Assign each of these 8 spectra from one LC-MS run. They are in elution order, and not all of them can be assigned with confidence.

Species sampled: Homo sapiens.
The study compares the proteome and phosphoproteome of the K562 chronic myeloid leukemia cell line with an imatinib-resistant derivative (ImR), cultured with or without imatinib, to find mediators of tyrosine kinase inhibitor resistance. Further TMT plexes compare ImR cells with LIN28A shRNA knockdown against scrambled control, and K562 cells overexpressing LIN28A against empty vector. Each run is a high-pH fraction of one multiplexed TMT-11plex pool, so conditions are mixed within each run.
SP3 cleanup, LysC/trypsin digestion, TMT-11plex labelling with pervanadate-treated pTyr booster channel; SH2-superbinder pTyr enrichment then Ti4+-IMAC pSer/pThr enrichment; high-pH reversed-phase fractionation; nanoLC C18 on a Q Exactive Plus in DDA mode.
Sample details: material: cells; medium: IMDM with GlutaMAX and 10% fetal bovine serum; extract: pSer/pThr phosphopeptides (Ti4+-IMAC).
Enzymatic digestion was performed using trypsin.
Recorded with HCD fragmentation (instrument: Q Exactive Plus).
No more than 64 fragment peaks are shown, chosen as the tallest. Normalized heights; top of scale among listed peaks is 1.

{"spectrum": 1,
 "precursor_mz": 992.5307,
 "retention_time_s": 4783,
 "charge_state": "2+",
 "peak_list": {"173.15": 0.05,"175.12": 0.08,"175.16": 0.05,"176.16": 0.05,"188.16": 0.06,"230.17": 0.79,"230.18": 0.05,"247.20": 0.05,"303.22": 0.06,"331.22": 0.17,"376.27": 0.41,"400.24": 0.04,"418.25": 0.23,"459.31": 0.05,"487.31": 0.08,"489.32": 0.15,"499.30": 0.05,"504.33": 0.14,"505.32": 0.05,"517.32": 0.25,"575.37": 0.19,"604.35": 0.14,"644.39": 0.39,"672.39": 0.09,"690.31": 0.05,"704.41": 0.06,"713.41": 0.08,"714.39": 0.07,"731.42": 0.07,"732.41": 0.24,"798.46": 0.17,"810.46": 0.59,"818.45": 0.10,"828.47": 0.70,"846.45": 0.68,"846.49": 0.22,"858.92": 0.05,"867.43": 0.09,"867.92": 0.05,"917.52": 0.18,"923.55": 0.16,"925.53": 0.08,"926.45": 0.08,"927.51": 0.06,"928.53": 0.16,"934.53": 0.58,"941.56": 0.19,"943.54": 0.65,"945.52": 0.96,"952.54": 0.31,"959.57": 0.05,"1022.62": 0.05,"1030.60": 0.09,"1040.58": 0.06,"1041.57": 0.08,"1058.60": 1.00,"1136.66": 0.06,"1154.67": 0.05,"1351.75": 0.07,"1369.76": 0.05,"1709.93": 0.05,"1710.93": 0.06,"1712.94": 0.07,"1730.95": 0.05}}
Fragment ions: y1 +K[+229.1629] 376.27 | y2 +Q 504.33 | y3 +A 575.37 | y6 +PSS[+79.9663] 926.45 | b1 +[+229.1629]-T 331.22 | b2 +S 418.25 | b3 +V 517.32 | b4 +S 604.35 | b5 +Q 732.41 | b6 +N 846.45 | b7 +V 945.52 | b8 +I 1058.60 | y2-17 487.31 | y4-98 644.39 | y5-98 731.42 | y6-98 828.47 | y7-98 941.56 | y9-98 1154.67 | y11-98 1369.76 | b2-18 400.24 | b3-18 499.30 | b5-18 714.39 | b7-18 927.51 | b8-18 1040.58 | b8-17 1041.57 | a1 303.22 | a3 489.32 | a5 704.41 | a6 818.45 | a7 917.52 | a8 1030.60 | precursor-98^2 943.54 | intact tag 230.17
Peptide matches:
  [+229.1629]-TSVSQNVIPSS[+79.9663]AQK[+229.1629] (prob. 0.90)
  [+229.1629]-TSVSQNVIPS[+79.9663]SAQK[+229.1629] (prob. 0.05)
Positional isomers that this scan does not fully resolve.
Formula: C76[13C]8H145N20[15N]2O30P
Calculated monoisotopic mass: 1983.0444 Da
Bonds covered: 11 of 13
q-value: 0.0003
Species: Homo sapiens
Measured neutral mass: 1983.047 Da

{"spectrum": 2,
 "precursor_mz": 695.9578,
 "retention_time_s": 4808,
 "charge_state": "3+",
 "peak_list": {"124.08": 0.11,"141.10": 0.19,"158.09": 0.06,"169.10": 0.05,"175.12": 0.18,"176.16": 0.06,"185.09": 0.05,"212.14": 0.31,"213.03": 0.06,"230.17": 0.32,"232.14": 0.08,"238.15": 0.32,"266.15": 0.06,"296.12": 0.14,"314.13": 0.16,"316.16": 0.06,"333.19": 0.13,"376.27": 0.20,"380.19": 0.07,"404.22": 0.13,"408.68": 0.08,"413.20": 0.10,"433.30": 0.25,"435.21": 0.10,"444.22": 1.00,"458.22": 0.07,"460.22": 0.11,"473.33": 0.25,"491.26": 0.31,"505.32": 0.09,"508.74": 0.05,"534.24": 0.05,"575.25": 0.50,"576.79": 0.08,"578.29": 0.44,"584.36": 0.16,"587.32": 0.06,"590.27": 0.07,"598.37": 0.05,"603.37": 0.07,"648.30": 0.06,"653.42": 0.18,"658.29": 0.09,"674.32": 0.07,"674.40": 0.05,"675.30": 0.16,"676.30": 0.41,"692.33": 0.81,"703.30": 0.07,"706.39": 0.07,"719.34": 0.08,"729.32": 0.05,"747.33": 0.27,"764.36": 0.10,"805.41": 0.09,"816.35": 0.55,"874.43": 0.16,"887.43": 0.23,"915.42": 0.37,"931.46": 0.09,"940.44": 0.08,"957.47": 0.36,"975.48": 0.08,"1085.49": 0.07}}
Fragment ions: y1 +R 175.12 | y2 +G 232.14 | y3 +T 333.19 | y4 +A 404.22 | y5 +S 491.26 | y6 +S 578.29 | y7 +N 692.33 | y8 +L 805.41 | b2 +[+229.1629]-DD 460.22 | b3 +D 575.25 | b4 +T 676.30 | b5 +A 747.33 | y1-17 158.09 | y3-17 316.16 | y7-18 674.32 | y7-17 675.30 | y9-98 874.43 | y10-98 975.48 | b4-18 658.29 | b5-18 729.32 | b6-98 816.35 | b7-98 915.42 | a4 648.30 | a5 719.34 | intact tag 230.17
Peptide matches:
  [+229.1629]-DDDTAS[+79.9663]VTS[+79.9663]LNSSATGR (prob. 0.98)
Formula: C73[13C]4H131N22[15N]O40P2
Calculated monoisotopic mass: 2084.8503 Da
Bonds covered: 12 of 16
Species: Homo sapiens
Measured neutral mass: 2084.852 Da

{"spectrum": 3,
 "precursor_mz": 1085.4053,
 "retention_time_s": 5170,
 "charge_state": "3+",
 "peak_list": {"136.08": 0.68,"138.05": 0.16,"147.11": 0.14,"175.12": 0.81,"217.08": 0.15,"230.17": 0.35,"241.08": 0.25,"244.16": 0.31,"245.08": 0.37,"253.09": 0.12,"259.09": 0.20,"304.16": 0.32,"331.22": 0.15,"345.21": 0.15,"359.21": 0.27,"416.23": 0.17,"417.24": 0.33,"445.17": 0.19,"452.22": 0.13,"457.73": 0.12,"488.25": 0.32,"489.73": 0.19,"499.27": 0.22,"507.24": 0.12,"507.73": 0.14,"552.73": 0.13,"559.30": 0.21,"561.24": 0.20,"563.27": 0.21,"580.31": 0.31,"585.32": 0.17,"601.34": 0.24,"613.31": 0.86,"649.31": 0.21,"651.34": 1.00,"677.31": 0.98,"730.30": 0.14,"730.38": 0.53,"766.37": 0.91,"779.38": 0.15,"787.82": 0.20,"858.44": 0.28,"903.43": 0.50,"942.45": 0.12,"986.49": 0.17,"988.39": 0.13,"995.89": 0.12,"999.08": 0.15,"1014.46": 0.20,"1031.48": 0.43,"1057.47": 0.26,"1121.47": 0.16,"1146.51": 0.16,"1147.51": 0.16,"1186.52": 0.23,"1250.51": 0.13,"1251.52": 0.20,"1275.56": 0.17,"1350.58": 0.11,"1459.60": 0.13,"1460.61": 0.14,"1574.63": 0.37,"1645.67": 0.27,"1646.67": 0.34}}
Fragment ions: y1 +R 175.12 | y2 +E 304.16 | y3 +L 417.24 | y4 +Y 580.31 | y5 +A 651.34 | y6 +D 766.37 | y7 +H 903.43 | y7^2 452.22 | y8 +Q 1031.48 | y9 +D 1146.51 | y10 +E 1275.56 | b1 +[+229.1629]-E 359.21 | b2 +G 416.23 | b3 +M[+15.9949] 563.27 | b4 +N 677.31 | y8-17 1014.46 | y8-18^2 507.24 | y8-17^2 507.73 | y12-98 1459.60 | y12-98^2 730.30 | y13-98 1574.63 | y13-98^2 787.82 | y14-98 1645.67 | b3-64 499.27 | b4-64 613.31 | b8-98 1121.47 | b9-98 1250.51 | a1 331.22 | a4 649.31 | int DE-28 217.08 | int DE 245.08 | int HD 253.09 | imm. Y 136.08 | intact tag 230.17 | y9+i 1147.51 | b9-98+i 1251.52 | y12-98+i 1460.61 | y14-98+i 1646.67
Peptide matches:
  [+229.1629]-EGM[+15.9949]NPS[+79.9663]YDEYADS[+79.9663]DEDQHDAYLER (prob. 0.99)
Formula: C126[13C]4H187N32[15N]O59P2S
Calculated monoisotopic mass: 3253.1947 Da
Bonds covered: 14 of 23
Species: Homo sapiens
Measured neutral mass: 3253.194 Da

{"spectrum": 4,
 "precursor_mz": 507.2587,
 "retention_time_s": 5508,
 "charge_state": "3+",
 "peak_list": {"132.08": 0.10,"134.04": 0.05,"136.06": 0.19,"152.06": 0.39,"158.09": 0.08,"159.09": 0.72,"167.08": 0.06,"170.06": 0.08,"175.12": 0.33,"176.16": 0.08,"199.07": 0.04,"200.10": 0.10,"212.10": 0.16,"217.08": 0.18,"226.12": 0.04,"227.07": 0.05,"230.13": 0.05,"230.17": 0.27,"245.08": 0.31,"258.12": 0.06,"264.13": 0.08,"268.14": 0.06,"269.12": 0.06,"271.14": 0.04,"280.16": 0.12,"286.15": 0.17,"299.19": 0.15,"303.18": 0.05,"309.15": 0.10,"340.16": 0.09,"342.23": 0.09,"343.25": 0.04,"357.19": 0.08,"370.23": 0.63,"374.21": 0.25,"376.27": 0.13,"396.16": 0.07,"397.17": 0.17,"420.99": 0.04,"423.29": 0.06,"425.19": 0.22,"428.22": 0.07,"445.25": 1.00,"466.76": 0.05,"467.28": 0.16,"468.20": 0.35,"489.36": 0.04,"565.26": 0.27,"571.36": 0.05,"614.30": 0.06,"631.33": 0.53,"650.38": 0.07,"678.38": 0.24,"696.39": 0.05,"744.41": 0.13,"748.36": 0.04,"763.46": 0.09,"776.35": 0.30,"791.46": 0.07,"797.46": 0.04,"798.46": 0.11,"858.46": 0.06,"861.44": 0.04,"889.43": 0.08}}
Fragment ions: y1 +R 175.12 | y2 +Q 303.18 | y3 +A 374.21 | y4 +A 445.25 | y5 +W 631.33 | y6 +L 744.41 | y7 +N 858.46 | b1 +[+229.1629]-S[+79.9663] 397.17 | b2 +A 468.20 | b3 +P 565.26 | b5 +PN 776.35 | b6 +L 889.43 | y1-17 158.09 | y2-17 286.15 | y3-17 357.19 | y4-17 428.22 | y5-17 614.30 | b2-98 370.23 | b3-98 467.28 | b5-98 678.38 | b6-98 791.46 | a5 748.36 | a6 861.44 | int AQ 200.10 | int PN 212.10 | int WA-28 230.13 | int WA 258.12 | int AAQ 271.14 | int PPN 309.15 | imm. W 159.09 | intact tag 230.17
Peptide matches:
  [+229.1629]-S[+79.9663]APPNLWAAQR (prob. 0.99)
Formula: C62[13C]4H104N18[15N]O20P
Calculated monoisotopic mass: 1518.7547 Da
Bonds covered: 10 of 10
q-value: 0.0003
Species: Homo sapiens
Measured neutral mass: 1518.754 Da

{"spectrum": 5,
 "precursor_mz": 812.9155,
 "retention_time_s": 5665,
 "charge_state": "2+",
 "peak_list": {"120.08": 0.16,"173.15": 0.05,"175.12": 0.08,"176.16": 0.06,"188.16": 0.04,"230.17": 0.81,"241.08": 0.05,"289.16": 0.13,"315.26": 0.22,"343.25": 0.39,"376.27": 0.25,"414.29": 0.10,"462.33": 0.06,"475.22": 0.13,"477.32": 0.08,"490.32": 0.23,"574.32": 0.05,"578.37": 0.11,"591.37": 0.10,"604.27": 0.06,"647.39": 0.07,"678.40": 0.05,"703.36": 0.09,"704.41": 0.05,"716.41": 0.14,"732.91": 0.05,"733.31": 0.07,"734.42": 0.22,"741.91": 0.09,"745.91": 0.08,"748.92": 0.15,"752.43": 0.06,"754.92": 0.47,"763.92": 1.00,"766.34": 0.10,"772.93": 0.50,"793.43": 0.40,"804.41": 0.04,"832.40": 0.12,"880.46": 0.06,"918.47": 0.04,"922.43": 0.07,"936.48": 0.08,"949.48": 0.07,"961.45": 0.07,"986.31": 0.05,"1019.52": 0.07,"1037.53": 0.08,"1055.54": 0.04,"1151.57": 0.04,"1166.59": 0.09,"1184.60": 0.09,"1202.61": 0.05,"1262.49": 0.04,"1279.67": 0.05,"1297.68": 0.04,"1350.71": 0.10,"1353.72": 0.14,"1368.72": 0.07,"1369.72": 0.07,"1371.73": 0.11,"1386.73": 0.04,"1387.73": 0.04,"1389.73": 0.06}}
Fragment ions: y1 +K[+229.1629] 376.27 | y2 +T 477.32 | y3 +T 578.37 | y5 +SS[+79.9663] 832.40 | b1 +[+229.1629]-L 343.25 | b2 +F 490.32 | b3 +T 591.37 | b4 +S 678.40 | b5 +D 793.43 | b6 +S 880.46 | y4-98 647.39 | y5-98 734.42 | y7-98 936.48 | y8-98 1037.53 | y9-98 1184.60 | b7-98 949.48 | b9-98 1151.57 | a1 315.26 | a2 462.33 | precursor-98^2 763.92 | imm. F 120.08 | intact tag 230.17
Peptide matches:
  [+229.1629]-LFTSDSS[+79.9663]TTK[+229.1629] (prob. 0.95)
Formula: C62[13C]8H116N13[15N]2O26P
Calculated monoisotopic mass: 1623.8163 Da
Bonds covered: 9 of 9
Species: Homo sapiens
Measured neutral mass: 1623.816 Da

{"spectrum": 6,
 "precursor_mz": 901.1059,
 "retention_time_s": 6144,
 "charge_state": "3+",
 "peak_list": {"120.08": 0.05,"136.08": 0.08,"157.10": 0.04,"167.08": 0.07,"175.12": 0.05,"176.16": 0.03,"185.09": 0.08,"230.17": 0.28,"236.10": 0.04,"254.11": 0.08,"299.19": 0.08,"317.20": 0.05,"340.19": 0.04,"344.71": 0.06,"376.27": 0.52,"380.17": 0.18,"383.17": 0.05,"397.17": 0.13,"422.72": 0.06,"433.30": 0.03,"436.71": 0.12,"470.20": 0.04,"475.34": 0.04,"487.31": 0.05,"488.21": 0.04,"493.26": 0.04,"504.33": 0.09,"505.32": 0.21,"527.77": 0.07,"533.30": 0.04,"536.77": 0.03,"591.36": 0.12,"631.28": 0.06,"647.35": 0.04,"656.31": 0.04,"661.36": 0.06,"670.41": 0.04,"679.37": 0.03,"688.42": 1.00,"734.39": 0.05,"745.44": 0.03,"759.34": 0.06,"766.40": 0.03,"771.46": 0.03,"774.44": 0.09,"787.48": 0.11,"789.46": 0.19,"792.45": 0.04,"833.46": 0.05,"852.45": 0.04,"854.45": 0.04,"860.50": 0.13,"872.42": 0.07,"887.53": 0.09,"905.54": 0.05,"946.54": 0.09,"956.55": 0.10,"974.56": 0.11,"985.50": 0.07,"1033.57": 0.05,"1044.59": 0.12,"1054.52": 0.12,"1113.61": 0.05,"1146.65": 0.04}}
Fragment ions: y1 +K[+229.1629] 376.27 | y2 +Q 504.33 | y3 +S 591.36 | y4 +P 688.42 | y4^2 344.71 | y5 +T 789.46 | y6 +A 860.50 | y8 +PS 1044.59 | b1 +[+229.1629]-S[+79.9663] 397.17 | b3 +PH 631.28 | b4 +Q 759.34 | b4^2 380.17 | b5 +L 872.42 | b5^2 436.71 | b6 +L 985.50 | b6^2 493.26 | b7^2 +S 536.77 | y2-17 487.31 | y4-18 670.41 | y5-18 771.46 | y9-98 1113.61 | y13-98^2 766.40 | b3-98 533.30 | b4-98 661.36 | b5-98 774.44 | b6-98 887.53 | b7-98 974.56 | b7-18 1054.52 | b7-18^2 527.77 | int SP-28 157.10 | int SP-18 167.08 | int SP 185.09 | imm. F 120.08 | intact tag 230.17
Peptide matches:
  [+229.1629]-S[+79.9663]PHQLLSPSSFS[+79.9663]PSATPSQK[+229.1629] (prob. 0.85)
  something else (prob. 0.15)
Formula: C107[13C]8H185N27[15N]2O41P2
Calculated monoisotopic mass: 2700.2967 Da
Bonds covered: 13 of 19
Species: Homo sapiens
Measured neutral mass: 2700.296 Da

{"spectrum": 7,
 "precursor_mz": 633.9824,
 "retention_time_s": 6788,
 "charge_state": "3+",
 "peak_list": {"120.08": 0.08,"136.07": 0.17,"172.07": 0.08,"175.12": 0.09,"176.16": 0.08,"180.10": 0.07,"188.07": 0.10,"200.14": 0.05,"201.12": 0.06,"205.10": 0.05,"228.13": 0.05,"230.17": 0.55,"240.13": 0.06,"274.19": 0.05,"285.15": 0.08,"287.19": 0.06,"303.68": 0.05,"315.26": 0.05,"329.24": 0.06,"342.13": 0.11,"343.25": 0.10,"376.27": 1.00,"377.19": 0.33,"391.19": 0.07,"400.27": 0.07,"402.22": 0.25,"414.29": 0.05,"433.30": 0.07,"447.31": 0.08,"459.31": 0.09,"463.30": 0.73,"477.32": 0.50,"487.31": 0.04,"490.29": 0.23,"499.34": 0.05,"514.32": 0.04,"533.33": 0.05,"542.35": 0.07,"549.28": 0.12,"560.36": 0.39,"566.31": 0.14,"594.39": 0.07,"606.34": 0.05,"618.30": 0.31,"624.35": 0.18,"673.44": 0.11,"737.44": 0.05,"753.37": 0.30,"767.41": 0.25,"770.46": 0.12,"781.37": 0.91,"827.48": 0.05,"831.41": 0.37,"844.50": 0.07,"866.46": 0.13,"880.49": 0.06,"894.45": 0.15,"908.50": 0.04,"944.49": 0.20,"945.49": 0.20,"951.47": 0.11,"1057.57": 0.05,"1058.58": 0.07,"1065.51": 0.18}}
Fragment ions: y1 +K[+229.1629] 376.27 | y2 +T 477.32 | y3 +M[+15.9949] 624.35 | y4 +L 737.44 | y6 +GN 908.50 | b1 +[+229.1629]-G 287.19 | b2 +D 402.22 | b3 +F 549.28 | y2-18 459.31 | y3-64 560.36 | y3-18 606.34 | y3-18^2 303.68 | y4-64 673.44 | y6-64 844.50 | b4-98 618.30 | b5-98 781.37 | b6-98 894.45 | b7-98 951.47 | b8-98 1065.51 | int GN 172.07 | int NL-28 200.14 | int NL 228.13 | int IGN 285.15 | imm. F 120.08 | imm. Y 136.07 | intact tag 230.17
Peptide matches:
  [+229.1629]-GDFS[+79.9663]YIGNLM[+15.9949]TK[+229.1629] (prob. 0.99)
Formula: C76[13C]8H133N16[15N]2O27PS
Calculated monoisotopic mass: 1898.9255 Da
Bonds covered: 8 of 11
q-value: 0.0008
Species: Homo sapiens
Measured neutral mass: 1898.925 Da

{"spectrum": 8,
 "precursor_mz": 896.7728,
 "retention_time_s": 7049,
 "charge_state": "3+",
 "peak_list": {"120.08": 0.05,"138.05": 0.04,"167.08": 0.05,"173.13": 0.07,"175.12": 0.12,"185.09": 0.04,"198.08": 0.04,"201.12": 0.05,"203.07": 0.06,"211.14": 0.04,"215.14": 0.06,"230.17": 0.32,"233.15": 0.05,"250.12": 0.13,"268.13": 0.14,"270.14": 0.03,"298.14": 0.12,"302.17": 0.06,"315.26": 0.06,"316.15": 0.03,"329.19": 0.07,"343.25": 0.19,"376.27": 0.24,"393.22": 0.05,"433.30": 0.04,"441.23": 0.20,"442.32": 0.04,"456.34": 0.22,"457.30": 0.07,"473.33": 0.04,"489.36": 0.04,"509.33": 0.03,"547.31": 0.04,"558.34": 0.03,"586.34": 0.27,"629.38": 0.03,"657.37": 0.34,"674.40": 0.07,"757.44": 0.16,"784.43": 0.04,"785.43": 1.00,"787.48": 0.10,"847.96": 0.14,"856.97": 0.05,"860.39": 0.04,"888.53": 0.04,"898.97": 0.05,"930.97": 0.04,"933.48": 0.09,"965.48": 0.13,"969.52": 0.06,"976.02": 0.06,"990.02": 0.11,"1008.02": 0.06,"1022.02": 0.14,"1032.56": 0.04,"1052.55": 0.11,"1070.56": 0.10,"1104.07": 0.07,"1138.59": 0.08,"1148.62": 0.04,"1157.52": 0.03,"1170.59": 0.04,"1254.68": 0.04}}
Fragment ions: y2 +LT 233.15 | y15^2 860.39 | b1 +[+229.1629]-L 343.25 | b2 +N 457.30 | b3 +E 586.34 | b4 +A 657.37 | b5 +Q 785.43 | b7 +PS 969.52 | b8 +T 1070.56 | b10 +IA 1254.68 | b15^2 930.97 | y2-18 215.14 | y3-18 302.17 | b8-18 1052.55 | b16-98^2 965.48 | b17-98^2 1022.02 | a1 315.26 | a3 558.34 | a4 629.38 | a5 757.44 | int PS-18 167.08 | int SL-28 173.13 | int PS 185.09 | int SL 201.12 | int DS 203.07 | int IDS-18 298.14 | int IDS 316.15 | intact tag 230.17
Peptide matches:
  [+229.1629]-LNEAQPSTIATSM[+15.9949]RDS[+79.9663]LIDSLT (prob. 0.70)
  [+229.1629]-LNEAQPSTIATS[+79.9663]M[+15.9949]RDSLIDSLT (prob. 0.15)
  [+229.1629]-LNEAQPSTIAT[+79.9663]SM[+15.9949]RDSLIDSLT (prob. 0.05)
Positional isomers that this scan does not fully resolve.
Species: Homo sapiens
Measured neutral mass: 2687.297 Da